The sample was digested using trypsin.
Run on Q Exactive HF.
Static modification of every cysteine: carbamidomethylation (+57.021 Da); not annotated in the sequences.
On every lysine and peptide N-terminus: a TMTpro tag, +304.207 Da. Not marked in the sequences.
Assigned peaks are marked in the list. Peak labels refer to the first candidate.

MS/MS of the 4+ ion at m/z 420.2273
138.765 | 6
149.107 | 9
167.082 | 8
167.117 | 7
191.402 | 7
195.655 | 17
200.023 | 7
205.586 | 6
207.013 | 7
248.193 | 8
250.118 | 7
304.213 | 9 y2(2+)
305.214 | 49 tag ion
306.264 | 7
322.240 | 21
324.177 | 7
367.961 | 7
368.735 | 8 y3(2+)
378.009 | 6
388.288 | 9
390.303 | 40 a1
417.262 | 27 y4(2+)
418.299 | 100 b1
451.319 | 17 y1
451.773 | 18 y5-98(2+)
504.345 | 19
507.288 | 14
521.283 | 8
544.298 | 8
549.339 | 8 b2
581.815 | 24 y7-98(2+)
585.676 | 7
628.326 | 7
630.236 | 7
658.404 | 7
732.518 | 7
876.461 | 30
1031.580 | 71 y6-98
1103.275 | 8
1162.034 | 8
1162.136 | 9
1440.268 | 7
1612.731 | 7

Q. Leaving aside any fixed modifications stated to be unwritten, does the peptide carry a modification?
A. Yes, it is modified: phosphorylation on S4.

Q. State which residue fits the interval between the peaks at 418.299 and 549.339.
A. The two peaks differ by 131.040; this matches methionine (M), residue mass 131.040.

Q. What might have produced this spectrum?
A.
1. IMES[Phospho]PERK | almost certain

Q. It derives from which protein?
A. Disks large-associated protein 2 (Dlgap2, P97837), residues 980 to 987.